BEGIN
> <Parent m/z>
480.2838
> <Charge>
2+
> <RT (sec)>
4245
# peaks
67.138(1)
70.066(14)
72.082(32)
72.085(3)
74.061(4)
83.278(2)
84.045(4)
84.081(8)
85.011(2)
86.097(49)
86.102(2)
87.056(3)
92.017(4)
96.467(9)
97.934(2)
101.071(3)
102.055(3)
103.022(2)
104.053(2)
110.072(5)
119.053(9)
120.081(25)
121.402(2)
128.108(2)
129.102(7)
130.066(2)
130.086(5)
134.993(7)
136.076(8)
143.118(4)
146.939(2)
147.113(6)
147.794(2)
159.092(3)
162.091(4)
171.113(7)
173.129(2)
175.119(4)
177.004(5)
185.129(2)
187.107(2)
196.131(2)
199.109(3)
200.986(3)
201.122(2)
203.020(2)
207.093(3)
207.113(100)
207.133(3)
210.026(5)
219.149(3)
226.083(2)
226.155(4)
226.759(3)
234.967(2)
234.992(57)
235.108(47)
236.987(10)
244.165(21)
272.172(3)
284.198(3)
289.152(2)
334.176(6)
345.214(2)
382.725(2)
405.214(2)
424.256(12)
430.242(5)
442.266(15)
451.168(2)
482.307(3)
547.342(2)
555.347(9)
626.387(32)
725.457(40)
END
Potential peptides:
1. SFVALPTPK | 99%
PTMs: none; Monoisotopic mass: 958.5488 Da; Precursor mass error: +4.5 ppm; Explained intensity: 68%; From protein: Basement membrane-specific heparan sulfate proteoglycan core protein (WBGene00099475, A0A8R1YA67); Location: 3557-3565; Taxon: Pristionchus pacificus; Observed mass: 958.553 Da; Order not shown by the fragments: S1-F2
Labelled peaks: imm. P = 70.07 | imm. V = 72.08 | imm. T = 74.06 | imm. K-17 = 84.08 | imm. L/I = 86.10 | imm. F = 120.08 | y1-18 = 129.10 | y1-17 = 130.09 | int VA-28 = 143.12 | y1 = 147.11 | int VA = 171.11 | int AL = 185.13 | int PT = 199.11 | a2 = 207.11 | y2-18 = 226.16 | b2 = 235.11 | y2 = 244.17 | int VAL = 284.20 | b3 = 334.18 | y3 = 345.21 | b4 = 405.21 | y4-18 = 424.26 | y4 = 442.27 | y5 = 555.35 | y6 = 626.39 | y7 = 725.46

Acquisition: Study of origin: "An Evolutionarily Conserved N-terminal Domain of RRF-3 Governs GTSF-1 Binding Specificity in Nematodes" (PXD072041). The study's record names Caenorhabditis briggsae and Pristionchus pacificus. The study tests whether the nematode GTSF-1 binds the RNA-dependent RNA polymerase RRF-3, rather than PIWI, across nematode species, and maps the binding domain. Immunoprecipitation with mass spectrometry of GTSF-1 from gravid adult lysates of C. briggsae and P. pacificus was compared with rabbit IgG control pull-downs or gtsf-1 deletion animals, with 4 biological replicates. The sample: material: whole animals (gravid adults); genotype: wild type; treatment: IgG control (rabbit IgG); time: adult; extract: immunoprecipitation. enzyme=trypsin. Instrument: Q Exactive Plus, HCD.